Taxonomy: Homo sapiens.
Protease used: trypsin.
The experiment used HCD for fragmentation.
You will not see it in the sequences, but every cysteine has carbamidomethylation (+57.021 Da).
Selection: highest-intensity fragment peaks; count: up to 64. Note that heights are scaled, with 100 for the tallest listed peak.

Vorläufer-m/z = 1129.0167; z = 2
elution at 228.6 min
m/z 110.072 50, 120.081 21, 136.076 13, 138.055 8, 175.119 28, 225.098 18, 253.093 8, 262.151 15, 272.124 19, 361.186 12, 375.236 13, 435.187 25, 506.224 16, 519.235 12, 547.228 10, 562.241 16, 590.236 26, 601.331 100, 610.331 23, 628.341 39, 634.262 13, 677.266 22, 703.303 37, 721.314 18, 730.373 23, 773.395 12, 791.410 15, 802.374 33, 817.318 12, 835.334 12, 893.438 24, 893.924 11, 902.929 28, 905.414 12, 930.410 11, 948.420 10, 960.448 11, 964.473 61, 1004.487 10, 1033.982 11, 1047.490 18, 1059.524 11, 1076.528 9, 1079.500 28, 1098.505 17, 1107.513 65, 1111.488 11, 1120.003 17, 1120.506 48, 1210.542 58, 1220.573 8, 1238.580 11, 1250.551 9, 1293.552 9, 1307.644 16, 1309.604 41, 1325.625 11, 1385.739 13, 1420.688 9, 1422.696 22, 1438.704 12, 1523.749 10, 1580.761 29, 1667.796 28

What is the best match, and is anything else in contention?
#1 [Carbamyl]-FFDHSGTLVMDAYEPEISR	99%

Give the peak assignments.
{"immonium H": 110.072, "immonium F": 120.081, "immonium Y": 136.076, "y1": 175.119, "int. HS": 225.098, "int. DH": 253.093, "y2": 262.151, "y3": 375.236, "a4": 562.241, "b4": 590.236, "y5": 601.331, "b5": 677.266, "y6": 730.373, "b7-H2O": 817.318, "b7": 835.334, "y7": 893.438, "y16-H2O(2+)": 893.924, "y16(2+)": 902.929, "b8-H2O": 930.410, "b8": 948.420, "y17(2+)": 960.448, "y8": 964.473, "y18(2+)": 1033.982, "b9": 1047.490, "y9": 1079.500, "precursor-H2O(2+)": 1120.003, "precursor-NH3(2+)": 1120.506, "y10": 1210.542, "b11": 1293.552, "y11": 1309.604, "y12": 1422.696, "y13": 1523.749, "y14": 1580.761, "y15": 1667.796}

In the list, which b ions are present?
b4, b5, b7, b8, b9 and b11.

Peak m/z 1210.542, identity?
The signal at m/z 1210.542 is annotated y10: the last 10 residues (MDAYEPEISR), charge 1+.